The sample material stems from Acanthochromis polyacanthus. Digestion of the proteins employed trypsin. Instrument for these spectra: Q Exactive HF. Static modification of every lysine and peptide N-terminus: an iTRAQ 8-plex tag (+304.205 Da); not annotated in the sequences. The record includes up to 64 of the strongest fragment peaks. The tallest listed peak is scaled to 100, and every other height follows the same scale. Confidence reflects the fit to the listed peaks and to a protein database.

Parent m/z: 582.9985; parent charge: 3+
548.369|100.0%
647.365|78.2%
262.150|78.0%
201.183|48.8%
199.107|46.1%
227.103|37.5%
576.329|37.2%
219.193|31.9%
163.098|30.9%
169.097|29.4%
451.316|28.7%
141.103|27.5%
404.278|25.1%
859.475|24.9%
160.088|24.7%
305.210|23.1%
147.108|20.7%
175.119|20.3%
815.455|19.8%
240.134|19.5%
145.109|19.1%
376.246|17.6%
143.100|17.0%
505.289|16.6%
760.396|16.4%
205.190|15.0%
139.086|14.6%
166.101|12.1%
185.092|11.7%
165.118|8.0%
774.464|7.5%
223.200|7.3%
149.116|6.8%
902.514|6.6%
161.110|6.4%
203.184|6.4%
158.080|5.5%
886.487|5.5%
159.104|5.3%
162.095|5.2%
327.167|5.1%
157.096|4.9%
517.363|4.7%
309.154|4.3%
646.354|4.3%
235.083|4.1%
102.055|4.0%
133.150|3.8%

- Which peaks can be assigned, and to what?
  Imm-E (102.06); int(AAP) (240.13); cleaved tag (305.21); int(PAAS) (327.17); b1 (376.25); y1 (451.32); b2 (505.29); y2 (548.37); b3 (576.33); b4 (647.37); y4 (774.46); b6 (815.46); b7 (886.49)

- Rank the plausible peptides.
  AEAAPAASPEPK (confidence 99%)

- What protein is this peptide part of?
  Brain abundant membrane attached signal protein 1 (A0A3Q1H150), residues 154 to 165.

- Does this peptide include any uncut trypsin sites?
  No missed cleavages.

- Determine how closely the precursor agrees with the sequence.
  Using the theoretical m/z of 582.9997, one obtains an error of -2.1 ppm.